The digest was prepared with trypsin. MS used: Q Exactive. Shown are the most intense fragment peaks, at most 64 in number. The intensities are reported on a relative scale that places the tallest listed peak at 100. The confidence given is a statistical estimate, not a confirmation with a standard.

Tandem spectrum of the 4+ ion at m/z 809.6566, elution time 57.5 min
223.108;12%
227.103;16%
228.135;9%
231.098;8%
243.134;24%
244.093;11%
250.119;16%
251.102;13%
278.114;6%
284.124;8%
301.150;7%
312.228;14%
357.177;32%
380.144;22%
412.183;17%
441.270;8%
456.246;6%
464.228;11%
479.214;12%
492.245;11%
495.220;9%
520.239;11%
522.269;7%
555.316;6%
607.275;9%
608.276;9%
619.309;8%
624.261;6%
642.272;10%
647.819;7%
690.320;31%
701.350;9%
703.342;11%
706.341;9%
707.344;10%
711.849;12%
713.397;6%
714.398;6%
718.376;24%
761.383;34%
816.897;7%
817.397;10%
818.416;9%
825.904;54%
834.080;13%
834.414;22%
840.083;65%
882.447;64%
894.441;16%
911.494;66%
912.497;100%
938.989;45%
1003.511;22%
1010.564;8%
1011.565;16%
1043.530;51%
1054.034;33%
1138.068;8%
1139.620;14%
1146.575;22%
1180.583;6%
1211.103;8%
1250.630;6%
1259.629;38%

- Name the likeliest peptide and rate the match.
  VVLENYPEGQTELLEVQNHPQKPEMGTR
Reliability: 99%

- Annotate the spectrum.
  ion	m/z
y4	464.228
y6	690.320
y7	818.416
y9	1043.530
y9++	522.269
y10	1180.583
y11++	647.819
y12++	711.849
y13++	761.383
y14++	825.904
y15++	882.447
y16++	938.989
y17++	1003.511
y18++	1054.034
y20++	1146.575
y21++	1211.103
y22++	1259.629
y22+++	840.083
y23+++	894.441
b3	312.228
b4	441.270
b5	555.316
b6	718.376
y12-NH3++	703.342
y14-H2O++	816.897
y14-NH3++	817.397
y20-NH3++	1138.068
b6-NH3	701.350
internal PE	227.103
internal VQ	228.135
internal TE	231.098
internal LE	243.134
internal EN	244.093
internal NY-CO	250.119
internal NY	278.114
internal PEG	284.124
internal LEN	357.177
internal PEGQ	412.183
internal VLEN	456.246
internal LENY	520.239
internal PEGQTE	642.272